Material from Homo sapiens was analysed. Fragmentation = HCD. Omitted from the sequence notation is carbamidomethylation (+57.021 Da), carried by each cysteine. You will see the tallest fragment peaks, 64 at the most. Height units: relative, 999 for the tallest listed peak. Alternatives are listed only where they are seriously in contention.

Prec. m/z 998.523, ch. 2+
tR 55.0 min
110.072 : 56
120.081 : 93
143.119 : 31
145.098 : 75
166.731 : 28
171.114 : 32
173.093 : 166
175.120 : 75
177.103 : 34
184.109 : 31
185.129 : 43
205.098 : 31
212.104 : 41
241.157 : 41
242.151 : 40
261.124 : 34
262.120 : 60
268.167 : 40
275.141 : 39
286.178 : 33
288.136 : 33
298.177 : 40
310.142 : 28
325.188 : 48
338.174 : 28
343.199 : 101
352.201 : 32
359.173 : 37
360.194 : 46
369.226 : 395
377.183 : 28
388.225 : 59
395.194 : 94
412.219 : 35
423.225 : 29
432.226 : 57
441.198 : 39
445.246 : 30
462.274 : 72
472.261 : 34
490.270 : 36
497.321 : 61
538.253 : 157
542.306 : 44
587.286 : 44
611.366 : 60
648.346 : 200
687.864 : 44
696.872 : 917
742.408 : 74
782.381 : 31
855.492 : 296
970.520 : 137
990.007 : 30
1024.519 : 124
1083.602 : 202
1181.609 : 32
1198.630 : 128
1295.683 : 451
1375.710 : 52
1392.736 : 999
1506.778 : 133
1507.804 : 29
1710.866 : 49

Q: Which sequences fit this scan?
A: TALGFNPPDLDIMNKPPR (0.99)

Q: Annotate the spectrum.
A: 120.081 [Imm-F]; 143.119 [internal LG-CO]; 145.098 [a2]; 171.114 [internal LG]; 173.093 [b2]; 175.120 [y1]; 177.103 [internal GF-CO]; 184.109 [internal NP-CO]; 185.129 [internal AL]; 205.098 [internal GF]; 212.104 [internal NP]; 242.151 [internal ALG]; 262.120 [internal FN]; 268.167 [b3-H2O]; 286.178 [b3]; 310.142 [internal PPD]; 325.188 [b4-H2O]; 343.199 [b4]; 352.201 [y3-NH3]; 359.173 [internal FNP]; 369.226 [y3]; 423.225 [internal PPDL]; 432.226 [internal LGFN]; 441.198 [internal PDLD]; 462.274 [a5]; 472.261 [b5-H2O]; 490.270 [b5]; 497.321 [y4]; 538.253 [internal PPDLD]; 542.306 [y9^2]; 587.286 [b6-NH3]; 611.366 [y5]; 648.346 [y11^2]; 687.864 [y12-H2O^2]; 696.872 [y12^2]; 742.408 [y6]; 855.492 [y7]; 970.520 [y8]; 990.007 [precursor-NH3^2]; 1083.602 [y9]; 1181.609 [y10-NH3]; 1198.630 [y10]; 1295.683 [y11]; 1375.710 [y12-NH3]; 1392.736 [y12]; 1506.778 [y13]; 1710.866 [y15]

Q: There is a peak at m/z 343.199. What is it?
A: That peak, m/z 343.199, is b4: the first 4 residues (TALG), charge 1+.

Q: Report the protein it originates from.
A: Sarcoplasmic/endoplasmic reticulum calcium ATPase 2 (ATP2A2, P16615), residues 804 to 821.

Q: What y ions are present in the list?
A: y1, y3, y4, y5, y6, y7, y8, y9, y10, y11, y12, y13 and y15.

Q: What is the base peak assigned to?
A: m/z 1392.736 corresponds to y12, i.e. the last 12 residues (PPDLDIMNKPPR), charge 1+.